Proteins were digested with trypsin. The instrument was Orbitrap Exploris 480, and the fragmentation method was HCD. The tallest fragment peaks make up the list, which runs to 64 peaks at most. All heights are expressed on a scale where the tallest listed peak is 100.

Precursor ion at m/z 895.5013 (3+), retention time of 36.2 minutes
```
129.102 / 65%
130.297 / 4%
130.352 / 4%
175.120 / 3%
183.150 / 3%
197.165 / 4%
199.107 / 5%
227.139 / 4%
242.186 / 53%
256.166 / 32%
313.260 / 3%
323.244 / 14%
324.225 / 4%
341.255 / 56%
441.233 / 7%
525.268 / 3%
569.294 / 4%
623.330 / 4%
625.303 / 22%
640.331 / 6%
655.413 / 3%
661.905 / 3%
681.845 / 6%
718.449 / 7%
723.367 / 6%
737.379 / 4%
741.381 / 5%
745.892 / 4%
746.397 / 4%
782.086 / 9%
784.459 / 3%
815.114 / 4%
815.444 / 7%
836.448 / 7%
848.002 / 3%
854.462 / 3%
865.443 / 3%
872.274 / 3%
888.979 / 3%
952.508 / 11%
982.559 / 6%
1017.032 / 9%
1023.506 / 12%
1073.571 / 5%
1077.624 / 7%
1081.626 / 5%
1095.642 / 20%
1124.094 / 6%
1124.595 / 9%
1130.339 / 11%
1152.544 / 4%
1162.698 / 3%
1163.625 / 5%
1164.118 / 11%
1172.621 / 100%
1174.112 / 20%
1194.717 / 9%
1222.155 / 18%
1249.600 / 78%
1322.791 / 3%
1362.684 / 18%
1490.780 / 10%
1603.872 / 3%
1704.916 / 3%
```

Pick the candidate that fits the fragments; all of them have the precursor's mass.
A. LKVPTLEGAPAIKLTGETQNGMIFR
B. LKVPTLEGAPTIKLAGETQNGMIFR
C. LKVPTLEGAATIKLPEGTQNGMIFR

C = LKVPTLEGAATIKLPEGTQNGMIFR. Tally of matched b and y ions: 14 for A, 13 for B and 26 for C.

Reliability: 0.99
Marked peaks:
m/z 1172.621: y22 2+
m/z 1249.600: y11
m/z 341.255: b3
m/z 242.186: b2
m/z 625.303: y11 2+
m/z 1222.155: y23 2+
m/z 1362.684: y12
m/z 323.244: b3-H2O
m/z 1023.506: y9
m/z 1164.118: y22-NH3 2+
m/z 952.508: y18 2+
m/z 1490.780: y13
m/z 782.086: y22 3+
m/z 1124.595: y21 2+ M+1
m/z 1194.717: b12
m/z 1017.032: y19 2+
m/z 718.449: b14 2+
m/z 441.233: int PTLE
m/z 1124.094: y21 2+
m/z 681.845: y12 2+
m/z 1073.571: y20 2+
m/z 1163.625: y22-H2O 2+
m/z 199.107: int PT
m/z 1081.626: b11
m/z 623.330: y5
m/z 569.294: int PTLEGA
m/z 1152.544: y10
m/z 746.397: y13 2+ M+1
m/z 737.379: y6
m/z 745.892: y13 2+
m/z 324.225: b3-NH3
m/z 175.120: y1
m/z 313.260: a3
m/z 1603.872: y14
m/z 865.443: y7
m/z 1704.916: y15
m/z 661.905: b13 2+